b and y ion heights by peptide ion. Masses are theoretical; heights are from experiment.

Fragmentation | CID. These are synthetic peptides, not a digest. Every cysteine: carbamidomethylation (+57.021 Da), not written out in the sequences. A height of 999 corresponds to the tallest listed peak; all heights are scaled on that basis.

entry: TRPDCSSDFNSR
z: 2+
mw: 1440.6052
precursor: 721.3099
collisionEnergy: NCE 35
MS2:
258.156 : 119 (b2)
262.151 : 52 (y2)
355.209 : 14 (b3)
359.153 : 29 (b6++)
363.164 : 5 (y6++)
376.194 : 23 (y3)
402.669 : 5 (b7++)
460.182 : 14 (b8++)
470.236 : 746 (b4)
523.262 : 999 (y4)
544.209 : 15 (y9++)
590.738 : 7 (b10++)
592.735 : 187 (y10++)
630.266 : 41 (b5)
634.254 : 30 (b11++)
638.289 : 31 (y5)
670.786 : 83 (y11++)
725.321 : 6 (y6)
804.331 : 22 (b7)
812.353 : 54 (y7)
919.357 : 898 (b8)
972.384 : 792 (y8)
1066.426 : 48 (b9)
1087.411 : 43 (y9)
1180.469 : 46 (b10)
1184.464 : 403 (y10)
1267.501 : 42 (b11)

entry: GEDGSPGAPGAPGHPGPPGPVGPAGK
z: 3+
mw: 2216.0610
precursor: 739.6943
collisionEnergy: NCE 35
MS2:
215.126 : 1 (y5++)
275.171 : 1 (y3)
302.098 : 12 (b3)
313.187 : 4 (y7++)
359.120 : 3 (b4)
372.224 : 3 (y4)
390.224 : 1 (y9++)
429.246 : 13 (y5)
438.751 : 23 (y10++)
446.152 : 73 (b5)
467.261 : 5 (y11++)
528.314 : 4 (y6)
543.205 : 5 (b6)
584.317 : 3 (y13++)
594.257 : 4 (b14++)
600.226 : 4 (b7)
625.367 : 7 (y7)
642.784 : 1 (b15++)
661.354 : 166 (y15++)
671.263 : 167 (b8)
671.295 : 167 (b16++)
682.388 : 2 (y8)
696.873 : 15 (y16++)
719.821 : 3 (b17++)
725.383 : 14 (y17++)
768.316 : 2 (b9)
768.347 : 2 (b18++)
773.910 : 999 (y18++)
779.441 : 5 (y9)
796.858 : 1 (b19++)
809.428 : 50 (y19++)
825.337 : 2 (b10)
845.384 : 1 (b20++)
876.494 : 8 (y10)
894.919 : 1 (b21++)
896.374 : 25 (b11)
923.429 : 1 (b22++)
929.982 : 12 (y22++)
933.515 : 5 (y11)
993.427 : 1 (b12)
1007.474 : 5 (b24++)
1030.568 : 34 (y12)
1050.449 : 1 (b13)
1167.627 : 1 (y13)
1187.508 : 25 (b14)
1321.701 : 4 (y15)
1341.582 : 1 (b16)
1546.812 : 1 (y18)

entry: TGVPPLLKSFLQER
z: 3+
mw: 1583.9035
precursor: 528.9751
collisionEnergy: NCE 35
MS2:
152.584 : 1 (y2++)
159.076 : 9 (b2)
175.119 : 1 (y1)
258.145 : 66 (b3)
273.156 : 1 (y4++)
304.162 : 1 (y2)
355.198 : 2 (b4)
390.206 : 1 (y6++)
403.760 : 1 (b8++)
432.220 : 4 (y3)
447.276 : 1 (b9++)
452.250 : 1 (b5)
454.253 : 1 (y7++)
510.795 : 13 (y8++)
520.811 : 5 (b10++)
545.304 : 5 (y4)
565.334 : 1 (b6)
567.338 : 1 (y9++)
577.353 : 2 (b11++)
615.864 : 17 (y10++)
664.390 : 999 (y11++)
678.419 : 2 (b7)
692.373 : 2 (y5)
705.903 : 1 (b13++)
713.924 : 66 (y12++)
742.435 : 26 (y13++)
779.405 : 2 (y6)
806.513 : 1 (b8)
907.500 : 1 (y7)
1040.614 : 1 (b10)
1133.668 : 1 (y9)
1153.698 : 1 (b11)